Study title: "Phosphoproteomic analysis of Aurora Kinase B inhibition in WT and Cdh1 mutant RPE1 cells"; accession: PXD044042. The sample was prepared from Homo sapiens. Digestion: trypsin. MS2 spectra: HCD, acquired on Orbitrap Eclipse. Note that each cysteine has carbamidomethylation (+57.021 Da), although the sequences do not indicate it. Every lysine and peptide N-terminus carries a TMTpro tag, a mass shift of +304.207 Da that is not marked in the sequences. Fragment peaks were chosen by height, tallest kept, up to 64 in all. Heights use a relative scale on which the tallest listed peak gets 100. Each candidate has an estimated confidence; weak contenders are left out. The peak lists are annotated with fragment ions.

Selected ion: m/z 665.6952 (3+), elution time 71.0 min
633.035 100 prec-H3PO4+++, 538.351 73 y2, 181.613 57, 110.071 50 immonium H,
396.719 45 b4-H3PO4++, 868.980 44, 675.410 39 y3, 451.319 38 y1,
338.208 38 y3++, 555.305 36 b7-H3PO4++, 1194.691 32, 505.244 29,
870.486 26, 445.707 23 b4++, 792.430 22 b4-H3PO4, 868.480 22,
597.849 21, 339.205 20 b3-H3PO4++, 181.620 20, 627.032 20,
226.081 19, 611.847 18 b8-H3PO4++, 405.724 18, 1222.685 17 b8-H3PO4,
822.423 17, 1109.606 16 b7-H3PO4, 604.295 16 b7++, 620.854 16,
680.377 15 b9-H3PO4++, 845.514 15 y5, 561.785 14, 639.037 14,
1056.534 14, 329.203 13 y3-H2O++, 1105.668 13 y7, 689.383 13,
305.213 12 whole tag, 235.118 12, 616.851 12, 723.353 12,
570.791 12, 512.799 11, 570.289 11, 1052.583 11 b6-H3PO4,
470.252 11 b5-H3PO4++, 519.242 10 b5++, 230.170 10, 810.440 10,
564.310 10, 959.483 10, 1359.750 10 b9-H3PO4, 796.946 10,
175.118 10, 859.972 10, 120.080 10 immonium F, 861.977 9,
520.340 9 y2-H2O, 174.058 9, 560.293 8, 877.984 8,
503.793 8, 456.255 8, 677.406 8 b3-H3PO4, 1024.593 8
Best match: RFS(+79.97)DFLGLHSK - 99%
Mods: phosphorylation on S3; Monoisotopic mass: 1994.0636 Da; Matched intensity: 54%; Bonds covered: 7 of 10; Protein match: Sorting nexin-2 (SNX2, O60749); Position in protein: 183-193; Species: Homo sapiens; Observed mass: 1994.064 Da